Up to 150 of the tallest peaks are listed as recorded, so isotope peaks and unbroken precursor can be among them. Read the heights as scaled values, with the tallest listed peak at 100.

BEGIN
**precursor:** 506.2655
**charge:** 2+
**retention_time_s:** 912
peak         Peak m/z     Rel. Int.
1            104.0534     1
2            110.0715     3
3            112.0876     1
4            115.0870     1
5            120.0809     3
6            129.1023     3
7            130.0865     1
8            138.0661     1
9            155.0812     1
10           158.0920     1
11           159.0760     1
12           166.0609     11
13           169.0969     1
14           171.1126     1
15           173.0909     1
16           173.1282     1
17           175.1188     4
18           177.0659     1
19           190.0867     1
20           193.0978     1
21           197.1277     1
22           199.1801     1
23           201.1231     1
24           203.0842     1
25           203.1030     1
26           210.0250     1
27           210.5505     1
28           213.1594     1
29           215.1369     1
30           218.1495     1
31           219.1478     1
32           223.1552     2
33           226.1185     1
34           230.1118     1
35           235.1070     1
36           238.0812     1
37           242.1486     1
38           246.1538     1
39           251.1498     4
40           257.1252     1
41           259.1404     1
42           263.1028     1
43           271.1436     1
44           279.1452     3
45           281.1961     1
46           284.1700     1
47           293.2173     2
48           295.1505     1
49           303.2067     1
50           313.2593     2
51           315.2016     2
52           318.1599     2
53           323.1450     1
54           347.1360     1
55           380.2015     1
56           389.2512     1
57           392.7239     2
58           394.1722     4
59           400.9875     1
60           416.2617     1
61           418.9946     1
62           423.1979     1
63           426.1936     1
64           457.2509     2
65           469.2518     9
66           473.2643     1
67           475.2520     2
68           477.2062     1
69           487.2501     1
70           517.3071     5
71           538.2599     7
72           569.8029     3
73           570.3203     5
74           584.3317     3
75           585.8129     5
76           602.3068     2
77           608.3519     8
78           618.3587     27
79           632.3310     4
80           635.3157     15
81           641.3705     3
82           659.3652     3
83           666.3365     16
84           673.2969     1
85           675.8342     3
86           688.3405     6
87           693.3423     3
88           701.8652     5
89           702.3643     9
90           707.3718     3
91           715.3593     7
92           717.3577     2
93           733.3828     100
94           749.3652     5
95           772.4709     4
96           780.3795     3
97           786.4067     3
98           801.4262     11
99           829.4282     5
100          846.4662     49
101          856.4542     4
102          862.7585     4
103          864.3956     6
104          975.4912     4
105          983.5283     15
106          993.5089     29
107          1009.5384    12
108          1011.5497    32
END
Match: (fo)-HIDTQLTR
Certainty: 0.90
PTMs: formylation on the N-terminus; Chemical formula: C42H70N14O15; Precursor mass error: +1.9 ppm; Backbone bonds with an ion: 6 of 7; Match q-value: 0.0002; Residues whose order the peaks leave open: L6-T7
Assignments:
mz,ion
110.0715,Imm-H
112.0876,Imm-R-17
138.0661,a1
158.0920,y1-17
166.0609,b1
175.1188,y1
197.1277,int(LT-18)
215.1369,int(LT)
230.1118,int(TQ)
242.1486,int(QL)
251.1498,a2
259.1404,y2-17
279.1452,b2
389.2512,y3
394.1722,b3
477.2062,b4-18
517.3071,y4
618.3587,y5
733.3828,y6
846.4662,y7

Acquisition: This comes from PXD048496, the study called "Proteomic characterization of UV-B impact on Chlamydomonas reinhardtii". Species sampled: Chlamydomonas reinhardtii. The sample: material: cells, membrane-enriched pellet; treatment: control (UV-B blocked); time: 16 h; medium: High Salt Medium. Protein cleavage by trypsin. MS instrument: Q Exactive HF.